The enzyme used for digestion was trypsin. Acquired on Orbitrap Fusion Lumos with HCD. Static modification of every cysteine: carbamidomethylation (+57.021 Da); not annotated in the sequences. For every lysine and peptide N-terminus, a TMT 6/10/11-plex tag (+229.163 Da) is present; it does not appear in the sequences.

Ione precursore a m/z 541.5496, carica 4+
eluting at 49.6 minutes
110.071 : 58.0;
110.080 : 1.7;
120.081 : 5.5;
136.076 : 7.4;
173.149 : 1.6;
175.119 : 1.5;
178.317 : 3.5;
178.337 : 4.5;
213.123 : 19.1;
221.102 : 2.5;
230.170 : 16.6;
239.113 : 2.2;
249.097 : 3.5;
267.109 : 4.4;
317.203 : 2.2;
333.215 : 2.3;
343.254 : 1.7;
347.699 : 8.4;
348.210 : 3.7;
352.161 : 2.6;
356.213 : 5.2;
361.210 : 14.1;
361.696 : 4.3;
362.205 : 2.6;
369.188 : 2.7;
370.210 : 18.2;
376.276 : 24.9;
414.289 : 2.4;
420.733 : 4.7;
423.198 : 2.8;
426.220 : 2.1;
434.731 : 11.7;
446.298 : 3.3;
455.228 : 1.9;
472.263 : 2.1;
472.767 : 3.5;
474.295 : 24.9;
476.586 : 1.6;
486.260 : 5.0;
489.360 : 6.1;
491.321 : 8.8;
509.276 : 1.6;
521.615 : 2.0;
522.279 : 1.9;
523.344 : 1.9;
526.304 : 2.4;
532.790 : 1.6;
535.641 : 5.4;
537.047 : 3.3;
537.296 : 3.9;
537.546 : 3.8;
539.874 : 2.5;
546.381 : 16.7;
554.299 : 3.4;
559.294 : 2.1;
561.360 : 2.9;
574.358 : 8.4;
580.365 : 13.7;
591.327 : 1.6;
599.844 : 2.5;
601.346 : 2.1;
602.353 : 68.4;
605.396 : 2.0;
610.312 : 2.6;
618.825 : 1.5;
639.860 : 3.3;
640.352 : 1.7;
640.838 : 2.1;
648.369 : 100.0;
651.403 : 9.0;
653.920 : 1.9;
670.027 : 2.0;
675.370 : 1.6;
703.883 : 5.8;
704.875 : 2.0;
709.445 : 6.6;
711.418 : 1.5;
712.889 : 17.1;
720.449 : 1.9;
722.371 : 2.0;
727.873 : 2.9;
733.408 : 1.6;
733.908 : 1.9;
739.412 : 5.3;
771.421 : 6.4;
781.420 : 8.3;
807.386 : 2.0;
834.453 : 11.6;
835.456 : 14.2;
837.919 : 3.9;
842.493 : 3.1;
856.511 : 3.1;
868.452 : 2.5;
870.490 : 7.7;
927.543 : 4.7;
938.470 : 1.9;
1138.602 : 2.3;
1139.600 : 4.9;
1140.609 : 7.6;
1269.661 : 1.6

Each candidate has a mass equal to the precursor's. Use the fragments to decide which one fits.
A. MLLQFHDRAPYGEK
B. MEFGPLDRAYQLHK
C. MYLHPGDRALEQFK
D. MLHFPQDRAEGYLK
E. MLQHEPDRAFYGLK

Answer: E

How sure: 0.99
Peaks accounted for: 376.276 [y1 +K]; 489.360 [y2 +L]; 546.381 [y3 +G]; 709.445 [y4 +Y]; 856.511 [y5 +F]; 927.543 [y6 +A]; 599.844 [y8²⁺ +DR]; 648.369 [y9²⁺ +P]; 712.889 [y10²⁺ +E]; 781.420 [y11²⁺ +H]; 361.210 [b1 +M]; 474.295 [b2 +L]; 602.353 [b3 +Q]; 739.412 [b4 +H]; 370.210 [b4²⁺]; 868.452 [b5 +E]; 434.731 [b5²⁺]; 618.825 [b8²⁺ +PDR]; 727.873 [b10²⁺ +AF]; 837.919 [b12²⁺ +YG]; 591.327 [y8-NH3²⁺]; 639.860 [y9-NH3²⁺]; 703.883 [y10-H2O²⁺]; 361.696 [b4-NH3²⁺]; 426.220 [b5-NH3²⁺]; 610.312 [b8-NH3²⁺]; 333.215 [a1]; 446.298 [a2]; 574.358 [a3]; 711.418 [a4]; 537.047 [precursor-H2O⁴⁺]; 537.296 [precursor-NH3⁴⁺]; 239.113 [HE-CO internal]; 249.097 [HE-H2O internal]; 267.109 [HE internal]; 369.188 [PDR internal]; 110.071 [H immonium]; 120.081 [F immonium]; 136.076 [Y immonium]; 230.170 [cleaved tag]; 537.546 [precursor-NH3⁴⁺ isotope]